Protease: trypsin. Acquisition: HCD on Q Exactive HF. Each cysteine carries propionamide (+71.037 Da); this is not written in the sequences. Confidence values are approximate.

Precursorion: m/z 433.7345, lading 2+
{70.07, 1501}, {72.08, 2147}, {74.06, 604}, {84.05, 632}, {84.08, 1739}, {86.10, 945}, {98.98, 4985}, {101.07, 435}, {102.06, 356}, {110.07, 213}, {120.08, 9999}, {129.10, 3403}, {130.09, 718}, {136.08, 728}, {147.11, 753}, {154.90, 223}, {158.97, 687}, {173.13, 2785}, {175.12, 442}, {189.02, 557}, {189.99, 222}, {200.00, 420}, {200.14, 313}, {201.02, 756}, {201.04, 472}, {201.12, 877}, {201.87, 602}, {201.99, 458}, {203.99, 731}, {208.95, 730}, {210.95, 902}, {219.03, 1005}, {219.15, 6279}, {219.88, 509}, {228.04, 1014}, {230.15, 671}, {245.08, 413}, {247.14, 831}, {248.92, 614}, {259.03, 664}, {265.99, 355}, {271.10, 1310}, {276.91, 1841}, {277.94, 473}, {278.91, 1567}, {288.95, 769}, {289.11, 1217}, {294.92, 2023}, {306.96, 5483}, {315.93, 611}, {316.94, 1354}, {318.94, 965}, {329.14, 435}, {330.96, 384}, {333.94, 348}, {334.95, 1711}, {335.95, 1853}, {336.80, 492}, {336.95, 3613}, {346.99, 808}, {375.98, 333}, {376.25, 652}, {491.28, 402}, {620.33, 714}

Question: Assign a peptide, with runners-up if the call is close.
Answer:
* FVEDTKK (very strong)

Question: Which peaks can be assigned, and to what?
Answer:
72.08,imm. V
74.06,imm. T
84.05,imm. E-H2O
84.08,imm. K-NH3
102.06,imm. E
120.08,imm. F
129.10,y1-H2O
130.09,y1-NH3
147.11,y1
219.15,a2
247.14,b2
376.25,y3
491.28,y4
620.33,y5

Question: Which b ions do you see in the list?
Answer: b2.